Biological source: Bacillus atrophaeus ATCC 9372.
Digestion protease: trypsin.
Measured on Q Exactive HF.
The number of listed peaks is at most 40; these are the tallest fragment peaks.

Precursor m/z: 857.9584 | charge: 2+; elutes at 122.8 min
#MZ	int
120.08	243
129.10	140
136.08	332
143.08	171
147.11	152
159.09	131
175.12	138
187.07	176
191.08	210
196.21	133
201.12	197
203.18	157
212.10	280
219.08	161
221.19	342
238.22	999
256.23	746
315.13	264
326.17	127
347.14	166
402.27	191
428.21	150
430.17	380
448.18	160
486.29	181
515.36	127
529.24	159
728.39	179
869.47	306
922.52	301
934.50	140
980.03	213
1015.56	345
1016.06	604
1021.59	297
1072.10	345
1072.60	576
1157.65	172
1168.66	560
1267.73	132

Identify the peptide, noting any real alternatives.
SMQTVFYETLLALAK
Probability correct: 0.99

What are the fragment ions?
F immonium (120.08); y1-18 (129.10); Y immonium (136.08); y1 (147.11); a2 (191.08); y2-17 (201.12); b2 (219.08); b3 (347.14); y4 (402.27); b4-18 (430.17); b4 (448.18); y5 (515.36); b5-18 (529.24); y9 (1021.59); y10 (1168.66); y11 (1267.73)